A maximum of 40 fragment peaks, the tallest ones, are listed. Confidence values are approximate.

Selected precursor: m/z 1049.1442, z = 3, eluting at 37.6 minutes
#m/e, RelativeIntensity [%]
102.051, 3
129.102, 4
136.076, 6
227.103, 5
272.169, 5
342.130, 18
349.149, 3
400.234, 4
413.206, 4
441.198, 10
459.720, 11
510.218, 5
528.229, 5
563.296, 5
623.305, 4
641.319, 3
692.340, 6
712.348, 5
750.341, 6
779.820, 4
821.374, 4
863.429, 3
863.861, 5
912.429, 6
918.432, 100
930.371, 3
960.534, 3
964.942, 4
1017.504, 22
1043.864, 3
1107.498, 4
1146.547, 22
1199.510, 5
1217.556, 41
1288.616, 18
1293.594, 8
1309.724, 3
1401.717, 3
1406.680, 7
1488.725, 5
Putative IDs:
  MKNYYDDSSLPEDVSLAAEVPEEYGAPR - 90%
Molecular formula: C137H205N33O50S | Matched intensity: 81% | Cleavages seen: 14 of 27 | Precursor neutral mass: 3144.411 Da | Stretches of unproven order: M1-D7, S8-D13, G25-A26, P27-R28
Fragment ions:
136.08: immonium Y
227.10: int PE
272.17: y2
342.13: int PED
400.23: y4
441.20: int PEDV
459.72: y8(2+)
528.23: int PEDVS
563.30: y5
641.32: int PEDVSL
692.34: y6
779.82: b13(2+)
821.37: y7
863.86: b15-H2O(2+)
918.43: y8
930.37: b7
964.94: b17(2+)
1017.50: y9
1146.55: y10
1199.51: b10-H2O
1217.56: y11
1288.62: y12
1401.72: y13
1488.73: y14

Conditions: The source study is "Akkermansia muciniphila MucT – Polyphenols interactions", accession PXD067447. Sample: Akkermansia muciniphila ATCC BAA-835. Experimental condition: strain: MucT (ATCC BAA-835); material: cells; medium: basal medium; treatment: vehicle control; time: 12 h. Digest: trypsin. Mass spectrometer: Orbitrap Exploris 480. Fragmentation method: HCD.